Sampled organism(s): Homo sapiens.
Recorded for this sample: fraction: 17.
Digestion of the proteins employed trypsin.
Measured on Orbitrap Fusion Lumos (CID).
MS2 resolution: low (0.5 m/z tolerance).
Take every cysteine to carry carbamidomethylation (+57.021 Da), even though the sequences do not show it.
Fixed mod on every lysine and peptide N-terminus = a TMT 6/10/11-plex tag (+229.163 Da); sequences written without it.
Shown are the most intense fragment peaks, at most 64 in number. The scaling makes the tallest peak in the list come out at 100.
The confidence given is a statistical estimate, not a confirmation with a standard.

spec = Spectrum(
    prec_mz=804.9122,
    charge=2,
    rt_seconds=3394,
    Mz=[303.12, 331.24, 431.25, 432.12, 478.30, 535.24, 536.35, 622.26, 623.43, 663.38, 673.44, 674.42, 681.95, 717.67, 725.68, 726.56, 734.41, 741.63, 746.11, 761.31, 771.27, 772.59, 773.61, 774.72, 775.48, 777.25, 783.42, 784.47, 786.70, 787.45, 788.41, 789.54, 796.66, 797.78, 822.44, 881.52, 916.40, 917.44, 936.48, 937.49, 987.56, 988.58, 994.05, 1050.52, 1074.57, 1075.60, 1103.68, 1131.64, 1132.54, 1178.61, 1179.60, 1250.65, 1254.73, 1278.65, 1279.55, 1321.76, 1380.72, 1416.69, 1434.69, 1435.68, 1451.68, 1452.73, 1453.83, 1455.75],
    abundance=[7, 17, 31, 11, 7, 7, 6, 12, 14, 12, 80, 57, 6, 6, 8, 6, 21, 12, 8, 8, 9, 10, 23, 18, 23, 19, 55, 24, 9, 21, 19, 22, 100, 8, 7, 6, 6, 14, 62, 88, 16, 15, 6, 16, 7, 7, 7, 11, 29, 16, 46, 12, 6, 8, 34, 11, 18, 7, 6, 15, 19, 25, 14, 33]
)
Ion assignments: y5 = 431.25; y7 +LE = 673.44; y8 +D = 788.41; y9 +Q = 916.40; y10 +A = 987.56; y11 +S = 1074.57; y12 +G = 1131.64; y13 +F = 1278.65; b1 +T = 331.24; b2 +F = 478.30; b3 +G = 535.24; b4 +S = 622.26; b7 +AQD = 936.48; b9 +LE = 1178.61; b13 = 1434.69; b13-H2O = 1416.69; a1 = 303.12; y5 isotope = 432.12
Candidate: TFGSAQDLEAAGGR 0.99
PTMs: only the fixed ones
Formula: C65[13C]4H110N19[15N]O24
Backbone bonds with an ion: 9 of 13
Protein: Zinc finger protein 324A (ZNF324, O75467)
Protein's organism: Homo sapiens
Order not fixed by the main ion series: L8-E9, A10-G13